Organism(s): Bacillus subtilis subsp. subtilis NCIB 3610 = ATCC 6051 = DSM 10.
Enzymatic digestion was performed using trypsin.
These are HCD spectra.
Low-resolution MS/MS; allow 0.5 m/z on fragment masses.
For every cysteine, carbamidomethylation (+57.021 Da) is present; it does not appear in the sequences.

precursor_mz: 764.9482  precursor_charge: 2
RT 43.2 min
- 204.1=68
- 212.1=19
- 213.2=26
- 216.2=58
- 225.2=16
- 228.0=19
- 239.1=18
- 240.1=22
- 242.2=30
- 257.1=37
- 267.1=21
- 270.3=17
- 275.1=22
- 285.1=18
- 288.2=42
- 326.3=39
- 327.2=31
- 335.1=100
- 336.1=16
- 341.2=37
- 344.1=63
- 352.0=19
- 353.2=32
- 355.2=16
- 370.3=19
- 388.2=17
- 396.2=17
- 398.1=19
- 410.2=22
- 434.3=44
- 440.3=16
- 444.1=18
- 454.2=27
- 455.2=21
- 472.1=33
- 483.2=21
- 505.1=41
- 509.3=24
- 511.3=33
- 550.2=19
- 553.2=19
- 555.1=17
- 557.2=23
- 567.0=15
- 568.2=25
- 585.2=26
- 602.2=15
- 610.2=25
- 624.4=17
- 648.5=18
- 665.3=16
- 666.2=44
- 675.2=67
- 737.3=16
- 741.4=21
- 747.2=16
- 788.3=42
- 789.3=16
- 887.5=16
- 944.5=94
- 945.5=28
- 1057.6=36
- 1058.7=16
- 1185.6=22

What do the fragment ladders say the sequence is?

The precursor m/z of 764.9482 at charge 2+ translates to a neutral mass of 1527.882 Da.

Starting from water plus a proton (19.018), the y series reads from the C-terminus:
y2 204.1: +185.1 = a gap that fits A + N, or G + K/Q (order open)
y3 335.1: +131.0 = M
y4 434.3: +99.2 = V
y5 505.1: +70.8 = A
y7 675.2: +170.1 = a gap that fits A + V, or G + L/I (order open)
y8 788.3: +113.1 = L/I
y9 887.5: +99.2 = V
y10 944.5: +57.0 = G
y11 1057.6: +113.1 = L/I
y12 1185.6: +128.0 = K/Q
What remains between the final y ion and the whole peptide (MH+)? 343.3 = a stretch that the mass alone does not identify

b ladder (N-terminus first), start = proton (1.007):
b2 216.2: +215.2 = a gap that fits K/Q + S, or N + T (order open)
b3 344.1: +127.9 = K/Q
b4 472.1: +128.0 = K/Q
b5 585.2: +113.1 = L/I
b ion 741.4: +156.2 = a gap that fits R, or G + V (order open)

Together the steps give <215.2>(K/Q)(K/Q)LGVL<170.1>AVM<185.1>, with each open stretch written as its mass. I and L are not distinguished.

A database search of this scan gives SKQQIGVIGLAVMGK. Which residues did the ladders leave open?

SK weighs 215.127, for the gap of 215.2.
GL weighs 170.106, for the gap of 170.1.
GK weighs 185.116, for the gap of 185.1.
Its calculated mass is 1527.881 Da, and the precursor gives 1527.882.

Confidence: 0.99
Fragment assignments: [(204.1, "y2"), (216.2, "b2"), (335.1, "y3"), (344.1, "b3"), (434.3, "y4"), (454.2, "b4-H2O"), (472.1, "b4"), (505.1, "y5"), (568.2, "b5-NH3"), (585.2, "b5"), (675.2, "y7"), (741.4, "b7"), (788.3, "y8"), (789.3, "y8 M+1"), (887.5, "y9"), (944.5, "y10"), (945.5, "y10 M+1"), (1057.6, "y11"), (1058.7, "y11 M+1"), (1185.6, "y12")]